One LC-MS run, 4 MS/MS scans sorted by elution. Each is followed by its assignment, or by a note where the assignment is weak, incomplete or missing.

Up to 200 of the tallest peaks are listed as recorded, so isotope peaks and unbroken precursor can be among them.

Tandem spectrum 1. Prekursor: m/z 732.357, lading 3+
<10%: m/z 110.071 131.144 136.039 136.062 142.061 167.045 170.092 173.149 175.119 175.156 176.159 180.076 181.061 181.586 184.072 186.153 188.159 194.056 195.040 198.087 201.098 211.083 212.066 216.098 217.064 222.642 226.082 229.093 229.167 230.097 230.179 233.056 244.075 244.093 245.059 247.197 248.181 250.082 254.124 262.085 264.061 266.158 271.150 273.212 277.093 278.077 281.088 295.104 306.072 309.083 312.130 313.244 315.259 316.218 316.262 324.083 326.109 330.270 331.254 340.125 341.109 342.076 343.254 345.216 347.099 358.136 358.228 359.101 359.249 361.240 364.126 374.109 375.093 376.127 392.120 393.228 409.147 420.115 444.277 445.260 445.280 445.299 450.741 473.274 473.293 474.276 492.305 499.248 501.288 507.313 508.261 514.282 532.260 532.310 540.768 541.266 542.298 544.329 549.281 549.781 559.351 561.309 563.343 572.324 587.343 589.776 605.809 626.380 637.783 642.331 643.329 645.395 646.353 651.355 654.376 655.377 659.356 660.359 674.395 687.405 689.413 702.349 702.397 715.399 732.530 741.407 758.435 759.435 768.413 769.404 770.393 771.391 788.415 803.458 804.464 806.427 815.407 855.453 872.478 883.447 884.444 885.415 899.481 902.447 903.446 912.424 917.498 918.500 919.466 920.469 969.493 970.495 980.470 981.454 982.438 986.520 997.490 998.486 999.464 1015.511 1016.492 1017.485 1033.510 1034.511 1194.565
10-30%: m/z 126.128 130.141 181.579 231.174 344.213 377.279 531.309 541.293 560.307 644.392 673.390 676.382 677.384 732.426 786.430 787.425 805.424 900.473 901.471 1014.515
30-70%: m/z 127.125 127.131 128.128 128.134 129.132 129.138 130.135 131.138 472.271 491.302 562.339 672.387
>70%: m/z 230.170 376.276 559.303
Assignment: [TMT6plex]-NQSINNNM[Oxidation]NNENADK[TMT6plex] at M+1 (confidence 0.99)
Peak annotations:
reporter 126.128
reporter 127.125
reporter 127.131
reporter 128.128
reporter 128.134
reporter 129.132
reporter 129.138
reporter 130.135
reporter 130.141
reporter 131.138
reporter 131.144
int(QS-18) 198.087
int(NN-28) 201.098
int(QS) 216.098
int(NE-18) 226.082
int(NN) 229.093
int(NN) isotope 230.097
cleaved tag 230.170
cleaved tag isotope 231.174
int(NE) 244.093
int(NM[Oxidation]) 262.085
a1 316.218
int(NNE-18) 340.125
b1 344.213
b1 isotope 345.216
int(NNE) 358.136
y1-17 359.249
int(NNM[Oxidation]) 376.127
y1 376.276
y1 isotope 377.279
a2 444.277
a2 isotope 445.280
b2 472.271
b2 isotope 473.274
y2-18 473.293
b2 2nd isotope 474.276
y2 491.302
y2 isotope 492.305
a3 531.309
a3 isotope 532.310
b3-18 541.293
b3-18 isotope 542.298
y3-18 544.329
b3 559.303
b3 isotope 560.307
b3 2nd isotope 561.309
y3 562.339
y3 isotope 563.343
a4 644.392
a4 isotope 645.395
b4-18 654.376
b4-18 isotope 655.377
y4-17 659.356
y4-17 isotope 660.359
b4 672.387
b4 isotope 673.390
b4 2nd isotope 674.395
y4 676.382
y4 isotope 677.384
a5 758.435
a5 isotope 759.435
b5-18 768.413
b5-17 769.404
b5 786.430
y5 805.424
y5 isotope 806.427
a6 872.478
b6-17 883.447
b6-17 isotope 884.444
b6 900.473
b6 isotope 901.471
y6-17 902.447
y6-17 isotope 903.446
y6 919.466
y6 isotope 920.469
a7 986.520
b7-17 997.490
b7-17 isotope 998.486
b7 1014.515
b7 isotope 1015.511
y7-17 1016.492
y7 1033.510
y7 isotope 1034.511

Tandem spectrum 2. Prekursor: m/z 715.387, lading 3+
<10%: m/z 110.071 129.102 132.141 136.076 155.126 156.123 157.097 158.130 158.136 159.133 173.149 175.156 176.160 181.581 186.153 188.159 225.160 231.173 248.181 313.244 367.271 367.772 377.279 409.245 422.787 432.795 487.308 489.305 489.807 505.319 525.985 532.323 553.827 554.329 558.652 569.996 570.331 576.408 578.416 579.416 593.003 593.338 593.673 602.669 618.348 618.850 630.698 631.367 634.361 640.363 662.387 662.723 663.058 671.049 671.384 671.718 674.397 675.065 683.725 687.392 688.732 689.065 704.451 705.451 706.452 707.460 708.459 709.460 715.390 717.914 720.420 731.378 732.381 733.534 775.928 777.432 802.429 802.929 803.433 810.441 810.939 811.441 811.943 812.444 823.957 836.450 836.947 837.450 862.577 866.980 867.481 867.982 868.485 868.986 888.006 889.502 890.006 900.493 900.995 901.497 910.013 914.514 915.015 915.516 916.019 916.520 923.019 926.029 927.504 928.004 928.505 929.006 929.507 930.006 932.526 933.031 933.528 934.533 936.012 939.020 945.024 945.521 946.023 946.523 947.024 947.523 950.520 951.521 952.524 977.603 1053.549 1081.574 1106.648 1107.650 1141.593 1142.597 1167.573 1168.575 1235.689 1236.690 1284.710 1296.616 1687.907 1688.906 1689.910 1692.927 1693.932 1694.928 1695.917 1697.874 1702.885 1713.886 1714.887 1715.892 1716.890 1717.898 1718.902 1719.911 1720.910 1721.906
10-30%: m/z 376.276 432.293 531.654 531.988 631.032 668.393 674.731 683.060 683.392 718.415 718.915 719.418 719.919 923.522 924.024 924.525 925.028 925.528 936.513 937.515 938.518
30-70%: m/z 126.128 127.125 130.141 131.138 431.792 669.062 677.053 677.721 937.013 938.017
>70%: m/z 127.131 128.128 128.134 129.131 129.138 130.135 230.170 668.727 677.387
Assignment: [TMT6plex]-GS[Phospho]INNLEEDEK[TMT6plex]K[TMT6plex] at M+1 (confidence 0.45)
Peak annotations:
reporter 126.128
reporter 127.125
reporter 127.131
reporter 128.128
reporter 128.134
reporter 129.131
reporter 129.138
reporter 130.135
reporter 130.141
reporter 131.138
reporter isotope 132.141
cleaved tag 230.170
cleaved tag isotope 231.173
y2^2+ 367.271
y2^2+ isotope 367.772
y1 376.276
y1 isotope 377.279
y3-18^2+ 422.787
y3^2+ 431.792
y3^2+ isotope 432.293
y3^2+ 2nd isotope 432.795
y4^2+ 489.305
y4^2+ isotope 489.807
y5^2+ 553.827
y5^2+ isotope 554.329
y6^2+ 618.348
y6^2+ isotope 618.850
y2 733.534
y3 862.577
y4 977.603
y5 1106.648
y5 isotope 1107.650
y6 1235.689
y6 isotope 1236.690

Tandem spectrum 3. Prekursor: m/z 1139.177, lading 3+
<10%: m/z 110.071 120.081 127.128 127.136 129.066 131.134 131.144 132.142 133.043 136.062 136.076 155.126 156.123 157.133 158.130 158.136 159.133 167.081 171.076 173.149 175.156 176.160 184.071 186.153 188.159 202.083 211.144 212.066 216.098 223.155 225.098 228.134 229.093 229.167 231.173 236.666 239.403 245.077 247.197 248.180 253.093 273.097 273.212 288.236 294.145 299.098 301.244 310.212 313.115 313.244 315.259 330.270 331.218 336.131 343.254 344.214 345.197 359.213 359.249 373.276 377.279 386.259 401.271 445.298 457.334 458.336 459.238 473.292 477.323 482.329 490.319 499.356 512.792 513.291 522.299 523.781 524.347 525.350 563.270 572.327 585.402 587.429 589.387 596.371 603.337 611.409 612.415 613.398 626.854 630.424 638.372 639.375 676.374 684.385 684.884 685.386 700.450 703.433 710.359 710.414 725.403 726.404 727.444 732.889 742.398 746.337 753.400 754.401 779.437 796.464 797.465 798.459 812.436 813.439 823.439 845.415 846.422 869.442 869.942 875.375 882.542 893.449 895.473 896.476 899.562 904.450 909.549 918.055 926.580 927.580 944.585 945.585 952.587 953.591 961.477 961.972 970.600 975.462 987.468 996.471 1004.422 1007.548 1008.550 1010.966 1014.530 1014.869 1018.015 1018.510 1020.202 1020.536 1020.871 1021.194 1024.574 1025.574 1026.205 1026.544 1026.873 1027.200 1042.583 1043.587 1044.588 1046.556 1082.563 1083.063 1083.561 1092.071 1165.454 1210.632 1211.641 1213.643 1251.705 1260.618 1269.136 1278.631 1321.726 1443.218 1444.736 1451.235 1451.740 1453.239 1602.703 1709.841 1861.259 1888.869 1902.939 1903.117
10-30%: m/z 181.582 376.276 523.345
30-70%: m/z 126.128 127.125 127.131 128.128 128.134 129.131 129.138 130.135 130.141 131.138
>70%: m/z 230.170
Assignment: [TMT6plex]-LRNNS[Phospho]LDINS[Phospho]GES[Phospho]DK[TMT6plex]DM[Oxidation]SSDFK[TMT6plex] (confidence 0.65); alternatively [TMT6plex]-LRNNSLDINS[Phospho]GES[Phospho]DK[TMT6plex]DM[Oxidation]S[Phospho]SDFK[TMT6plex] (confidence 0.20)
Localization is not certain.
Peak annotations, taking the likeliest candidate:
imm F 120.081
reporter 126.128
reporter 127.125
reporter 127.128
reporter 127.131
reporter 127.136
reporter 128.128
reporter 128.134
reporter 129.131
reporter 129.138
reporter 130.135
reporter 130.141
reporter 131.134
reporter 131.138
reporter 131.144
reporter isotope 132.142
cleaved tag 230.170
cleaved tag isotope 231.173
a1 315.259
b1 343.254
y1-17 359.249
y1 376.276
y1 isotope 377.279
b2-17 482.329
b2 499.356
b7-98^2+ 512.792
y2 523.345
y2 isotope 524.347
y2 2nd isotope 525.350
a3 585.402
b3-17 596.371
b3 613.398
y3 638.372
y3 isotope 639.375
b4-17 710.414
y4 725.403
y4 isotope 726.404
b4 727.444
b5-98 796.464
b5-98 isotope 797.465
y5 812.436
y5 isotope 813.439
y6-64 895.473
y6-64 isotope 896.476
b6-98 909.549
b7-98 1024.574
b7-98 isotope 1025.574
b9-98 1251.705

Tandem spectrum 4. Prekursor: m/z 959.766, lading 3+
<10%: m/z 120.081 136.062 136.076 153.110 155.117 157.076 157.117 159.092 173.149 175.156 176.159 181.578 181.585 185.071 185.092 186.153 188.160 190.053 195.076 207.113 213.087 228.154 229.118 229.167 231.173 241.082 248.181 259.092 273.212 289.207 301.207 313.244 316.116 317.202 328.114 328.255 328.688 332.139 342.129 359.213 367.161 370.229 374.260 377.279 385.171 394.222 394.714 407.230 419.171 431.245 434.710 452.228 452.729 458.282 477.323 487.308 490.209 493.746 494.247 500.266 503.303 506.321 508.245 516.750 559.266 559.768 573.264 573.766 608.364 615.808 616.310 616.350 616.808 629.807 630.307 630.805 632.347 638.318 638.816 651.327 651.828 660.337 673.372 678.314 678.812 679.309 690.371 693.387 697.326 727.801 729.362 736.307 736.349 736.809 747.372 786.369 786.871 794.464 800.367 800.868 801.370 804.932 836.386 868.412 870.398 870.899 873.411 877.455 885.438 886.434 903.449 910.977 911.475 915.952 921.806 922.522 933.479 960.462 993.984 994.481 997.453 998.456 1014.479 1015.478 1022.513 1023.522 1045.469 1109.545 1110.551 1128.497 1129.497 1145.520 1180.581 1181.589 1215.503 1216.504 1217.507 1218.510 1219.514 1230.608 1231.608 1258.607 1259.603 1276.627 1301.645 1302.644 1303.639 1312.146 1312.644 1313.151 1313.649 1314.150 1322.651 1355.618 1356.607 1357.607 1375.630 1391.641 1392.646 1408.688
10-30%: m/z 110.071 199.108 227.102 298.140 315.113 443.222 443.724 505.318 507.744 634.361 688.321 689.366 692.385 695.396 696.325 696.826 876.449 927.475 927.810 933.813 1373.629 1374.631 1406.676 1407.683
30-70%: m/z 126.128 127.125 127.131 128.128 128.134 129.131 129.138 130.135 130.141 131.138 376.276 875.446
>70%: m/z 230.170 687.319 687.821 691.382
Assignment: [TMT6plex]-EGELY[Phospho]IMIFNT[Phospho]C[Carbamidomethyl]RELY[Phospho]K[TMT6plex] (confidence 0.25)
Peak annotations:
imm F 120.081
reporter 126.128
reporter 127.125
reporter 127.131
reporter 128.128
reporter 128.134
reporter 129.131
reporter 129.138
reporter 130.135
reporter 130.141
reporter 131.138
imm Y 136.076
cleaved tag 230.170
cleaved tag isotope 231.173
b1 359.213
y1 376.276
y1 isotope 377.279
y5-18^2+ 500.266
y8-18^2+ 727.801
y8^2+ 736.809
b6 1014.479
b6 isotope 1015.478
b7 1145.520
a8 1230.608
a8 isotope 1231.608
b8 1258.607
b8 isotope 1259.603

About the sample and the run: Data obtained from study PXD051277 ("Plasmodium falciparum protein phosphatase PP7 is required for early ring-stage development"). Sample origin: Plasmodium falciparum 3D7. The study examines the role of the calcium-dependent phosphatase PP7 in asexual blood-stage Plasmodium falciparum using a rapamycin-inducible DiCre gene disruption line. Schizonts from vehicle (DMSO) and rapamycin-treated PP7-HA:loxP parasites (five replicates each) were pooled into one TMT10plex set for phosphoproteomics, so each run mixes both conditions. The sample: strain: 3D7 DiCre PP7-HA:loxP; material: schizonts (saponin-lysed parasite pellet); medium: RPMI 1640 with Albumax II in human erythrocytes; extract: SMOAC phosphopeptide enrichment, basic reversed-phase fractionation; tmt channels: vehicle (DMSO) vs rapamycin-induced PP7 disruption, 5 each; fraction: fraction 4. Proteins were digested with trypsin. MS/MS on Orbitrap Eclipse, fragmentation by HCD.